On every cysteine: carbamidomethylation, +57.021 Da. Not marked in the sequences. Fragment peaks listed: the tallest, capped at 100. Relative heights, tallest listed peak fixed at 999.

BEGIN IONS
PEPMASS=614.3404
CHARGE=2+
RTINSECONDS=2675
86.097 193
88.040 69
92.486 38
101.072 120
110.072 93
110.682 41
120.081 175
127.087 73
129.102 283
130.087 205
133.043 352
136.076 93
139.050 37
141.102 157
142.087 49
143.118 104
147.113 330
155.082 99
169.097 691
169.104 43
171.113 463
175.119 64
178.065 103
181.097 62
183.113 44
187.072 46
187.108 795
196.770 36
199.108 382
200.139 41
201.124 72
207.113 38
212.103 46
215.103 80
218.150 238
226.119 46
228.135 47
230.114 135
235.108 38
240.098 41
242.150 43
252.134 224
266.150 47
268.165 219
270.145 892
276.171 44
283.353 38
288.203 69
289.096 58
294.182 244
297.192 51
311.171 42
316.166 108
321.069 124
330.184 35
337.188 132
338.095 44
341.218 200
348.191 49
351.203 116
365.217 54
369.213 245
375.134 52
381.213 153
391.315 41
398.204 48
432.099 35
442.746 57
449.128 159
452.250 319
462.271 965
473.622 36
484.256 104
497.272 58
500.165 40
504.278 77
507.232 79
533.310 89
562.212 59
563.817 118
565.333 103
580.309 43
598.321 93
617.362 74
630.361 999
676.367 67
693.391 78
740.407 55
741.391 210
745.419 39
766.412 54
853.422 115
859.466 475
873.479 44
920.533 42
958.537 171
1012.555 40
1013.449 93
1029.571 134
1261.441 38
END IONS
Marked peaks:
- y1, 147.113
- y2, 294.182
- y3, 365.217
- y4, 462.271
- y5, 533.310
- y6, 630.361
- y8, 859.466
- y9, 958.537
- y10, 1029.571
- y11^2, 563.817
- b2, 199.108
- b3, 270.145
- b4, 369.213
- b6, 598.321
- b8, 766.412
- y1-18, 129.102
- y1-17, 130.087
- y2-18, 276.171
- y3-17, 348.191
- y7-17, 741.391
- y10-17, 1012.555
- b2-18, 181.097
- b3-18, 252.134
- b4-18, 351.203
- b5-18, 452.250
- b6-18, 580.309
- a2, 171.113
- a3, 242.150
- a4, 341.218
- internal PA-28, 141.102
- internal PA, 169.097
- internal VT-18, 183.113
- internal VT, 201.124
- internal TQ-18, 212.103
- internal QP, 226.119
- internal TQ, 230.114
- internal PAP, 266.150
- internal PAV, 268.165
- internal PAF, 316.166
- internal PAPA, 337.188
- internal TQPA, 398.204
- internal PAPAF, 484.256
- internal PAVTQ, 497.272
- immonium Q, 101.072
- immonium F, 120.081
Peptide: TPAVTQPAPAFK (high)
Modified residues: none; Formula: C57H90N14O16; Theoretical neutral mass: 1226.6659 Da; Matched intensity: 67%; Precursor neutral mass: 1226.666 Da; Specificity: one end was not made by the enzyme; Residues whose order the peaks leave open: T5-Q6

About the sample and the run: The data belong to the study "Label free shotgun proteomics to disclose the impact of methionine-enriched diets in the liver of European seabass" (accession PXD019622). Sample species: Dicentrarchus labrax. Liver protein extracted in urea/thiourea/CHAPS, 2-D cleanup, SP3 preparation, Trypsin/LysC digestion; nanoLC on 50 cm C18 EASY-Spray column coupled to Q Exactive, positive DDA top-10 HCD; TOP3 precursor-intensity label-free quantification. Experimental condition: material: liver; time: 85 days of feeding. Proteolysis was carried out with trypsin. Measurements were performed with Q Exactive as the instrument.